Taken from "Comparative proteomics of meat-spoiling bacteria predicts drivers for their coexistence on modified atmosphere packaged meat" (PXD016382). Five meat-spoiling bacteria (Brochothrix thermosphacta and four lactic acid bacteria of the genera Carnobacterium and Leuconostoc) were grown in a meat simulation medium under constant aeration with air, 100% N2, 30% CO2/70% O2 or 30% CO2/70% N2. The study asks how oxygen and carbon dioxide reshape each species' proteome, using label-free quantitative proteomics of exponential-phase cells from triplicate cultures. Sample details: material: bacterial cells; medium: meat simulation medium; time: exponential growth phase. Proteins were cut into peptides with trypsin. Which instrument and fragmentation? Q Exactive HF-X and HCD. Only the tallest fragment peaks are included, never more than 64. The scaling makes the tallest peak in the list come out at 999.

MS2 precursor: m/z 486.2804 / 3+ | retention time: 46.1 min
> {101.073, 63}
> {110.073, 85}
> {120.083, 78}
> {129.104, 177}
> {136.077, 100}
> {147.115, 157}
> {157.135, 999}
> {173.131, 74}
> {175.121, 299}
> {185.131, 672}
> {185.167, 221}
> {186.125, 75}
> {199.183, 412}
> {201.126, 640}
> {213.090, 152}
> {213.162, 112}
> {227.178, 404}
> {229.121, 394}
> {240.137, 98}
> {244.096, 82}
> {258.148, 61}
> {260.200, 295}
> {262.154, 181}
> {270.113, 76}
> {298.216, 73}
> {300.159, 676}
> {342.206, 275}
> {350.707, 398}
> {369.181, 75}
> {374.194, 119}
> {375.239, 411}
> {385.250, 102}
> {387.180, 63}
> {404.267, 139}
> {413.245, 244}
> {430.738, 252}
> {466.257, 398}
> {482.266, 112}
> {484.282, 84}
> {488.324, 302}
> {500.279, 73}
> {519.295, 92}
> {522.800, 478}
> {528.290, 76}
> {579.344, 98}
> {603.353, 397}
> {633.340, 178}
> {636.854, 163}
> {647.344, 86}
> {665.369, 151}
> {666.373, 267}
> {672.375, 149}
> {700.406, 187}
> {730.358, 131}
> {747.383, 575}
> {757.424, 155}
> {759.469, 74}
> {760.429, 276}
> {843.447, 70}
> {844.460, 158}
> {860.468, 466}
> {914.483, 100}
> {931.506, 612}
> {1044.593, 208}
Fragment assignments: 175.121 (y1 +R); 404.267 (y3 +TK); 519.295 (y4 +D); 633.340 (y5 +N); 747.383 (y6 +N); 374.194 (y6^2); 860.468 (y7 +L); 430.738 (y7^2); 931.506 (y8 +A); 466.257 (y8^2); 1044.593 (y9 +L); 522.800 (y9^2); 579.344 (y10^2 +I); 636.854 (y11^2 +D); 672.375 (y12^2 +A); 185.131 (b2 +LA); 300.159 (b3 +D); 413.245 (b4 +I); 730.358 (y6-NH3); 843.447 (y7-NH3); 914.483 (y8-NH3); 157.135 (a2); 385.250 (a4); 199.183 (internal IL-CO); 201.126 (internal DI-CO); 227.178 (internal IL); 229.121 (internal DI); 298.216 (internal ILA); 342.206 (internal DIL)
First choice: LADILALNNDTKR
Assignment confidence: 99%
PTMs: none
Elemental formula: C62H109N19O21
Explained intensity: 63%
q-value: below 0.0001
Measured neutral mass: 1455.819 Da
Residues whose order the peaks leave open: T11-K12
Likely also present: EKEILSGPDILSR, 3+, precursor 486.28. Ions: 258.148 (b2); 262.154 (y2); 375.239 (y3); 488.324 (y4); 500.279 (b4); 603.353 (y5); 700.406 (y6); 757.424 (b7); 844.460 (y8)